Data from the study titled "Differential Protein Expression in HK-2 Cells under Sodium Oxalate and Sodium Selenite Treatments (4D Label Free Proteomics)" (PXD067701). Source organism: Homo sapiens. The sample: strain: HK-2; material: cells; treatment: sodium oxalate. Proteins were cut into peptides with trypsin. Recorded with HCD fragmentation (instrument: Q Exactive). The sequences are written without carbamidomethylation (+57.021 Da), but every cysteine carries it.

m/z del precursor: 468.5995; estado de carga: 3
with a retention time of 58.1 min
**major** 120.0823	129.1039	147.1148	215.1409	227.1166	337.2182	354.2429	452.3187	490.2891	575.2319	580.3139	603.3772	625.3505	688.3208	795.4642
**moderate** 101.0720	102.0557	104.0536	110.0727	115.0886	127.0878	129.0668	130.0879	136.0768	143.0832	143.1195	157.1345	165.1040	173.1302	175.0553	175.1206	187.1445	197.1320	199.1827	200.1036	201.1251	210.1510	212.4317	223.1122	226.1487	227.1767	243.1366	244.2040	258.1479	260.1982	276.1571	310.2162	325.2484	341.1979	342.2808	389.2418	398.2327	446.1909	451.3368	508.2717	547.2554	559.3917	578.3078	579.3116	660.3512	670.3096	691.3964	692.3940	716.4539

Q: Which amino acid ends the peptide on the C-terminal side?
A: K (lysine).

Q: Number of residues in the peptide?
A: Its length is 12 residues.

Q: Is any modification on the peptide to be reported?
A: No modification to report.

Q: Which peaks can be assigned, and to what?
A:
ion	m/z
y1 +K	147.11
y2 +E	276.16
y3 +L	389.24
y4 +T	490.29
y5 +L	603.38
y6 +L	716.45
b4	446.19
b5 +E	575.23
b6 +I	688.32
b9^2 +LLT	508.27
y1-H2O	129.10
y1-NH3	130.09
y2-H2O	258.15
b6-H2O	670.31
Imm-E	102.06

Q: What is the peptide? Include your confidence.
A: DSKDEILLTLEK (confidence 0.99)

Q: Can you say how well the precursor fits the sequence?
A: Against the calculated m/z of 468.5925, the error is +15.0 ppm.